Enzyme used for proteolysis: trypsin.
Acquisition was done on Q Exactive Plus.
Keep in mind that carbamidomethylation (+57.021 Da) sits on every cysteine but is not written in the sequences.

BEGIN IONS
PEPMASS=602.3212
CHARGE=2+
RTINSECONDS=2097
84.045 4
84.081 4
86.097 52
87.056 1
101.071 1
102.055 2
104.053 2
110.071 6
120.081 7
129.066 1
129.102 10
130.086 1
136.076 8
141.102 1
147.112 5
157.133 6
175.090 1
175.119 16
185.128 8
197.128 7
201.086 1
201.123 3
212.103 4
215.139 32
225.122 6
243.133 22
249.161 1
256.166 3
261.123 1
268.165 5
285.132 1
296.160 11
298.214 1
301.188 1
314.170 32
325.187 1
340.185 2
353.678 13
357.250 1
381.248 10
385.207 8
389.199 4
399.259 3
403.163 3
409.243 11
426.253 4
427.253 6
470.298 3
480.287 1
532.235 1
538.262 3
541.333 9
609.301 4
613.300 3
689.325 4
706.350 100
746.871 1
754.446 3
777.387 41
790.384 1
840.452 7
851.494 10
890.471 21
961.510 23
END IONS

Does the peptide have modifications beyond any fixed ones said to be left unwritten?
The answer is no.

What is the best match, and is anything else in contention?
ELALAPATFDR (99%)

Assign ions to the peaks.
* 175.119 = y(1)
* 538.262 = y(4)
* 609.301 = y(5)
* 706.350 = y(6)
* 353.678 = y(6)^2
* 777.387 = y(7)
* 389.199 = y(7)^2
* 890.471 = y(8)
* 961.510 = y(9)
* 243.133 = b(2)
* 314.170 = b(3)
* 427.253 = b(4)
* 689.325 = y(6)-NH3
* 225.122 = b(2)-H2O
* 296.160 = b(3)-H2O
* 409.243 = b(4)-H2O
* 102.055 = a(1)
* 215.139 = a(2)
* 399.259 = a(4)
* 157.133 = internal-LA-CO
* 185.128 = internal-LA
* 256.166 = internal-ALA
* 298.214 = internal-LAL
* 84.045 = Imm-E-H2O
* 86.097 = Imm-L/I
* 120.081 = Imm-F

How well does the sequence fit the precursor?
The calculated value is m/z 602.3220, and the resulting error is -1.4 ppm.